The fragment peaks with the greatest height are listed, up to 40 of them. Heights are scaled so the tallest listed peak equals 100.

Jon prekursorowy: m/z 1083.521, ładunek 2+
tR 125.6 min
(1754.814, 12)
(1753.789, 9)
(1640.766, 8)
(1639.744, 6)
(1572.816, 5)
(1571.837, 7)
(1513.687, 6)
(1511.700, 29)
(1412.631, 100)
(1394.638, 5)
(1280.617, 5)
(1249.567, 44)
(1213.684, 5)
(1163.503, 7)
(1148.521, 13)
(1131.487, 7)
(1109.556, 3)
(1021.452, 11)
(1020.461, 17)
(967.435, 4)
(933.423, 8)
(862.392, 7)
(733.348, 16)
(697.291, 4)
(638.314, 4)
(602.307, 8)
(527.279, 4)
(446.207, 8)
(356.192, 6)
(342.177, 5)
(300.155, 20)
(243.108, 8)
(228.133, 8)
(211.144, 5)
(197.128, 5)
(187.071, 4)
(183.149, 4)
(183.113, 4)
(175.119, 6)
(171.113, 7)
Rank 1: IGEINQVYTQSAEMRPLGC(cam), probability 99%
PTMs: carbamidomethylation on C19 | Chemical formula: C91H148N26O31S2 | Backbone bonds with an ion: 14 of 18 | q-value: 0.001 | Source protein: Proteasome subunit alpha type-6 (A0A3Q0KVA6) | Protein's organism: Schistosoma mansoni | Specificity: one end was not made by the enzyme
Matched peaks: 171.113 = b2; 183.149 = int(PL-CO); 187.071 = int(GE); 211.144 = int(PL); 228.133 = int(IN); 243.108 = int(NQ); 300.155 = b3; 342.177 = int(NQV); 356.192 = int(INQ); 446.207 = y4; 527.279 = b5; 602.307 = y5; 638.314 = b6-NH3; 733.348 = y6; 862.392 = y7; 933.423 = y8; 1020.461 = y9; 1131.487 = y10-NH3; 1148.521 = y10; 1249.567 = y11; 1412.631 = y12; 1511.700 = y13; 1639.744 = y14; 1753.789 = y15

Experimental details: Source species: Schistosoma mansoni. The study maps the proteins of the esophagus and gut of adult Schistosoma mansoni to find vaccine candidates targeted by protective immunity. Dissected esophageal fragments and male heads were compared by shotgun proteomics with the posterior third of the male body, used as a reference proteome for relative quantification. Sample conditions: material: male head; time: adult, 45 days after mouse infection; sex: male. The digest was prepared with trypsin.